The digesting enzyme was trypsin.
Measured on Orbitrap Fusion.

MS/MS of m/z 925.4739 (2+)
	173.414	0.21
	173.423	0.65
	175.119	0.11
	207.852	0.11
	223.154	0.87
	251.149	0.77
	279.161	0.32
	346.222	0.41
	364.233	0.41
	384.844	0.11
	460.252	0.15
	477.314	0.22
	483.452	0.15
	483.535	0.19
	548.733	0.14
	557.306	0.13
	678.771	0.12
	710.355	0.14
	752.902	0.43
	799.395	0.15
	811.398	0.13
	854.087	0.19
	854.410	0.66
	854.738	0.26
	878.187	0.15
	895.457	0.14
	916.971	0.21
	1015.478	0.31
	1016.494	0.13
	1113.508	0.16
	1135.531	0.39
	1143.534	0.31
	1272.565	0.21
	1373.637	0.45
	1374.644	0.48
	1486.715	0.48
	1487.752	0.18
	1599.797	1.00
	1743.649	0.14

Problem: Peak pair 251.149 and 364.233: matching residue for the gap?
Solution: Delta = 113.084; match: leucine or isoleucine (L/I) (residue mass 113.084).

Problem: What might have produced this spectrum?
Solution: HIILTEQGFTSYSPTR
Est. probability: 0.99
Lower-ranked matches: none

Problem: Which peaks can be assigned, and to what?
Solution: 175.119 is y1 | 223.154 is a2 | 251.149 is b2 | 346.222 is b3-H2O | 364.233 is b3 | 460.252 is y4 | 477.314 is b4 | 710.355 is y6 | 811.398 is y7 | 916.971 is p-NH3++ | 1015.478 is y9 | 1143.534 is y10 | 1272.565 is y11 | 1373.637 is y12 | 1374.644 is y12 13C | 1486.715 is y13 | 1599.797 is y14

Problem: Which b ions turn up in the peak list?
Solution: b2, b3 and b4.